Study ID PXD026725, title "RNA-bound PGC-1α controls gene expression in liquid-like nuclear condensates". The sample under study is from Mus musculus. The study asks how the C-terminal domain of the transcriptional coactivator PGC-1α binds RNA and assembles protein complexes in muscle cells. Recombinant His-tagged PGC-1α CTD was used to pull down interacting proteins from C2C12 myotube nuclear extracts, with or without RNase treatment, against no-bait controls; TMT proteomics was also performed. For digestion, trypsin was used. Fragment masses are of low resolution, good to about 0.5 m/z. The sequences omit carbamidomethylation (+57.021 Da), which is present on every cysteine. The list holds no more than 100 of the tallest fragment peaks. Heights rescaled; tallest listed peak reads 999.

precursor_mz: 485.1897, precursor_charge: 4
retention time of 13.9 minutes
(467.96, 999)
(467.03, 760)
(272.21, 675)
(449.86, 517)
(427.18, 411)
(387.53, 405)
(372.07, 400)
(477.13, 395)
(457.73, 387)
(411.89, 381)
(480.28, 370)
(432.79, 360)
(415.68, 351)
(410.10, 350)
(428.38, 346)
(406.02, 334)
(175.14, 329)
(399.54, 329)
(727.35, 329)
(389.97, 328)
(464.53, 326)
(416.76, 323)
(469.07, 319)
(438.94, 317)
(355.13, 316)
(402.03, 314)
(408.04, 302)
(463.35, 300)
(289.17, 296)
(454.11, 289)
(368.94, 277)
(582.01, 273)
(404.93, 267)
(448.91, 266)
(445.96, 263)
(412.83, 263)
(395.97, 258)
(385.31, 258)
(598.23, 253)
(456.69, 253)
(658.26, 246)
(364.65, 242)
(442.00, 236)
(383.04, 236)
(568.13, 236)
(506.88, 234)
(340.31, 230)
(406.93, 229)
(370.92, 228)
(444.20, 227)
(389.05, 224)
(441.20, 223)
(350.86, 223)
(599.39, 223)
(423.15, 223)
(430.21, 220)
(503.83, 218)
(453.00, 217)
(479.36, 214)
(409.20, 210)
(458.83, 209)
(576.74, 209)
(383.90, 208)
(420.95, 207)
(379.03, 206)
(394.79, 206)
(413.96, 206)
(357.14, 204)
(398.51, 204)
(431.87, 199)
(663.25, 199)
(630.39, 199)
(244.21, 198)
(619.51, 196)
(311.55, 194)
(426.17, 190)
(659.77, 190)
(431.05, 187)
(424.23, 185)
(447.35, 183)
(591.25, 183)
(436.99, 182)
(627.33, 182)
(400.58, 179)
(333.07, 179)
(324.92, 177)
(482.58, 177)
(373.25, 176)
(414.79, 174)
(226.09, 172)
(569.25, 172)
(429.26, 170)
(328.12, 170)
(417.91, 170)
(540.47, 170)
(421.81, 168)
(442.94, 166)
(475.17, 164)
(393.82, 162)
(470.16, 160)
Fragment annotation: y1 +R at 175.14; y2 +P at 272.21; y6 at 727.35; y7(2+) +H at 432.79; y9(2+) +CQ at 576.74; b3 +CEH at 427.18; b5 +AC at 658.26
Suggested sequence: CEHACQCQHGTCHPR
Match probability: 0.99
Mods: only the fixed ones
Monoisotopic mass: 1936.7298 Da
Error: -0.0 ppm
Share of listed intensity explained: 10%
Bond coverage: 7 of 14
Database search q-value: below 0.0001
Protein match: Scavenger receptor class F member 2 (Scarf2, P59222)
Protein positions: 144-158
Order not fixed by the main ion series: C1-H3, A4-C5, C7-Q8, G10-H13